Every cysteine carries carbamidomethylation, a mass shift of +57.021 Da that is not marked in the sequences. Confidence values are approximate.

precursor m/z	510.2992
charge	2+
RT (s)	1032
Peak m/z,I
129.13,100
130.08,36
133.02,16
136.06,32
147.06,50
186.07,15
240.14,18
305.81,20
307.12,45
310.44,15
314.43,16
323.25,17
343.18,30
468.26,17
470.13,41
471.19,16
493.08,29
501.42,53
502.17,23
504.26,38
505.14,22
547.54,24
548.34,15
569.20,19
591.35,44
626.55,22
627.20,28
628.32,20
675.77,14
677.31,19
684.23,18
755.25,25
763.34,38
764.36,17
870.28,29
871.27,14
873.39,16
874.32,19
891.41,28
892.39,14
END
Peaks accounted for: 147.06 (y1 +K), 343.18 (y3 +PV), 763.34 (y7), 891.41 (y8 +Q), 677.31 (b6), 873.39 (b8 +PV), 129.13 (y1-H2O), 240.14 (b2-NH3), 501.42 (precursor-H2O²⁺), 136.06 (imm(Y)), 764.36 (y7 isotope), 892.39 (y8 isotope)
Leading candidate: KQGYVTPVK, confident
Mods: none
Elemental formula: C47H78N12O13
Explained intensity: 39%
Bond coverage: 4 of 8
Protein: Cathepsin L (A0A913XHW7)
Species: Exaiptasia diaphana
Neutral mass: 1018.584 Da
Order not fixed by the main ion series: G3-T6, P7-V8

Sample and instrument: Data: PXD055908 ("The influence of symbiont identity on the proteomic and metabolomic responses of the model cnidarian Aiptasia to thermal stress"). The sample was taken from Exaiptasia diaphana. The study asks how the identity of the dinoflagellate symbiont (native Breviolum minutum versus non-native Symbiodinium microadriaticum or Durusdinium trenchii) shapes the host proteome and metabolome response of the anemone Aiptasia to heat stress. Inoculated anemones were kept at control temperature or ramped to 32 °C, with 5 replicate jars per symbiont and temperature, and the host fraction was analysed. Host fraction separated from symbionts by centrifugation, freeze-dried; proteins from metabolite-extraction pellet by filter-aided prep (SDC, reduction, alkylation, trypsin), C18 desalting; nanoLC C18 gradient, Orbitrap Fusion Lumos DDA top-20 HCD, ion-trap MS2. The sample: material: host tissue fraction (symbionts removed). enzyme=trypsin. The instrument was Orbitrap Fusion Lumos, and the fragmentation method was HCD. The fragment scans are low resolution (about ±0.5 m/z).